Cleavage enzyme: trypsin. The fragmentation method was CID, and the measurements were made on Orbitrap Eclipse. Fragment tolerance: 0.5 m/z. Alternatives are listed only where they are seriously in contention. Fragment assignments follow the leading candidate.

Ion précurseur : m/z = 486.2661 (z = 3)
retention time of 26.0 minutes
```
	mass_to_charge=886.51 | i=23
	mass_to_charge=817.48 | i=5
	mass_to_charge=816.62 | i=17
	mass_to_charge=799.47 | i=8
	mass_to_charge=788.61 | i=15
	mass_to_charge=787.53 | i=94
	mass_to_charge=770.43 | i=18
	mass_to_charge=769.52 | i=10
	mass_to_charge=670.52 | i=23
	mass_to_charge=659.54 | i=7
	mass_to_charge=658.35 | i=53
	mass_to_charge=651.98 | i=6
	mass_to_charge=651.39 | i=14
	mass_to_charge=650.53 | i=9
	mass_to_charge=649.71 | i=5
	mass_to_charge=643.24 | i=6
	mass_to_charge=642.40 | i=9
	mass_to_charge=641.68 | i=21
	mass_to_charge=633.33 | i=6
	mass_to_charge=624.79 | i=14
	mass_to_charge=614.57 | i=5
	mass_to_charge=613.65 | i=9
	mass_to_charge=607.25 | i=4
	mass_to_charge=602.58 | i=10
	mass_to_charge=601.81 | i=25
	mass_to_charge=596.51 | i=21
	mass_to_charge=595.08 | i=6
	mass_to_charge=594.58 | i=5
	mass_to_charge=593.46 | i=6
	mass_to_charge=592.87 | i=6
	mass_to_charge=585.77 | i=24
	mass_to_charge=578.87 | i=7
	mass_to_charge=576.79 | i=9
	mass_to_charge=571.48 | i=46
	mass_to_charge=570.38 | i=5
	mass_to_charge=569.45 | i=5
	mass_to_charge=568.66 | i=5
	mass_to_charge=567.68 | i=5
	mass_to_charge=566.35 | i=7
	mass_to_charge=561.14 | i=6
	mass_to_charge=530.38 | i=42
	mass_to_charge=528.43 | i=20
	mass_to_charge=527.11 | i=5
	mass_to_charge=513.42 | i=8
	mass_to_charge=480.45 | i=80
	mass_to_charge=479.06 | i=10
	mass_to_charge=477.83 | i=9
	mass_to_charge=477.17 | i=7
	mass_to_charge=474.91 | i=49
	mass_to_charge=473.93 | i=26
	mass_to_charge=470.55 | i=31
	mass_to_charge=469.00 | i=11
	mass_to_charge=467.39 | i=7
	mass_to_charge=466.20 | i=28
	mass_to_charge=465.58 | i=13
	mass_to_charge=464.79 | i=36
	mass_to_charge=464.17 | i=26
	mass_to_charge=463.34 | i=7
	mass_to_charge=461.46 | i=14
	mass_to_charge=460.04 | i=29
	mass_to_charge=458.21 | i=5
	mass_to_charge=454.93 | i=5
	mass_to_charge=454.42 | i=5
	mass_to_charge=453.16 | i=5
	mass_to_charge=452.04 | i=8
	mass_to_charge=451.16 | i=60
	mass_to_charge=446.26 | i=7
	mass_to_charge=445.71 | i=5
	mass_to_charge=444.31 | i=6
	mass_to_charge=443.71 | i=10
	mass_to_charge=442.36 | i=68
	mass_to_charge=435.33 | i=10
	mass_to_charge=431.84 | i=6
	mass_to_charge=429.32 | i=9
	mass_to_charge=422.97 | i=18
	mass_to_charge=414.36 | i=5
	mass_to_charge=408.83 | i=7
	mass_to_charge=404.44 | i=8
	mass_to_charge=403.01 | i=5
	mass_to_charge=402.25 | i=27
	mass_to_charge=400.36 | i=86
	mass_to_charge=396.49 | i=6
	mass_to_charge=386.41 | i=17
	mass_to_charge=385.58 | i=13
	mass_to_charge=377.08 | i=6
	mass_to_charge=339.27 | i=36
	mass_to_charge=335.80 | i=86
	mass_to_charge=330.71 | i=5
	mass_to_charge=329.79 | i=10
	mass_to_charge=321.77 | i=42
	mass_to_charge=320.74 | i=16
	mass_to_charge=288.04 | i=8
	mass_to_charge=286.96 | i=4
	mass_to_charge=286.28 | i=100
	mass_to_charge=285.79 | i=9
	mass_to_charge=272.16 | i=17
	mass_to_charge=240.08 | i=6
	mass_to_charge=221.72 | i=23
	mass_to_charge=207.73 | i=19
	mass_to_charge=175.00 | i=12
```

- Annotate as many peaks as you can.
  y1 175.00, y3 402.25, y4 530.38, y5 658.35, y5^2+ 329.79, y6 787.53, y7 886.51, y7^2+ 443.71, b1 442.36, b1^2+ 221.72, b2 571.48, b2^2+ 286.28, b3 670.52, b3^2+ 335.80, b4 799.47, b4^2+ 400.36, b5^2+ 464.17, b6^2+ 528.43, b7^2+ 585.77, a1 414.36, parent-H2O^3+ 480.45, y5 M+1 659.54, y6 M+1 788.61

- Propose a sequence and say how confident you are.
  [TMTpro]-HEVEQQNIR - firm

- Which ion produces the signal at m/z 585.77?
  m/z 585.77: b7^2+, the first 7 residues (HEVEQQN), charge 2+.